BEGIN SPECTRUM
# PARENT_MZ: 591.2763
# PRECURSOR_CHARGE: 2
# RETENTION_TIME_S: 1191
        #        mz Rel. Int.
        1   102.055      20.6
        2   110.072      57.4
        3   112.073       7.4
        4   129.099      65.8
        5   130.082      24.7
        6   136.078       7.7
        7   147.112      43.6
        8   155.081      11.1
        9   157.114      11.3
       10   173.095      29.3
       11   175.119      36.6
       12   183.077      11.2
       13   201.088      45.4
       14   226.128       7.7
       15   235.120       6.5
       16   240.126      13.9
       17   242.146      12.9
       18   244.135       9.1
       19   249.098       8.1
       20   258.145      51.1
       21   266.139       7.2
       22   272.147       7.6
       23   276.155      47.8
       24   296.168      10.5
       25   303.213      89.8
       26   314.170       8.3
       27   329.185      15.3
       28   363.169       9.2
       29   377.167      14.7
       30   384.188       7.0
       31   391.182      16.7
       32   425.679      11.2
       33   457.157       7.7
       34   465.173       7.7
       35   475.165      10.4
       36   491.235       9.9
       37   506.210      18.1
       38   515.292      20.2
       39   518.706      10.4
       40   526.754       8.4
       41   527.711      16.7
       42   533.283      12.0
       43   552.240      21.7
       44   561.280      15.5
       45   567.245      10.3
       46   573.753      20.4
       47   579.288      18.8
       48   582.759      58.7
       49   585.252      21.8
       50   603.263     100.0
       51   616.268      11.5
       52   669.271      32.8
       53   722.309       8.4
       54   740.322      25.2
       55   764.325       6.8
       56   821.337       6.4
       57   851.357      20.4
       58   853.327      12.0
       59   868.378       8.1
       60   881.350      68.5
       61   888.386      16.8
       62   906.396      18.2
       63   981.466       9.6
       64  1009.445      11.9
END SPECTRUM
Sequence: EAIQHPN[+0.9840]DEK [99%]
Formula: C49H76N14O20; Theoretical neutral mass: 1180.5360 Da; Share of listed intensity explained: 52%; Taxon: Gallus gallus; Neutral mass: 1180.538 Da
Peak identities: 102.055 = a1; 110.072 = imm. H; 147.112 = y1; 173.095 = a2; 183.077 = b2-H2O; 201.088 = b2; 235.120 = internal-HP; 258.145 = y2-H2O; 276.155 = y2; 314.170 = b3; 391.182 = y3; 457.157 = internal-PN[+0.9840]DE; 465.173 = internal-HPN[+0.9840]D; 491.235 = y8++; 506.210 = y4; 526.754 = y9++; 561.280 = b5-H2O; 579.288 = b5; 582.759 = parent-NH3++; 585.252 = y5-H2O; 603.263 = y5; 722.309 = y6-H2O; 740.322 = y6; 851.357 = y7-NH3; 868.378 = y7; 888.386 = b8-H2O; 906.396 = b8; 981.466 = y8

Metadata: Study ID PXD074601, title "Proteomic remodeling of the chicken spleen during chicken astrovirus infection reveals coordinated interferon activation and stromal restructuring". Organism of origin: Gallus gallus. The protein sample was treated with trypsin for digestion. MS/MS acquired on Q Exactive.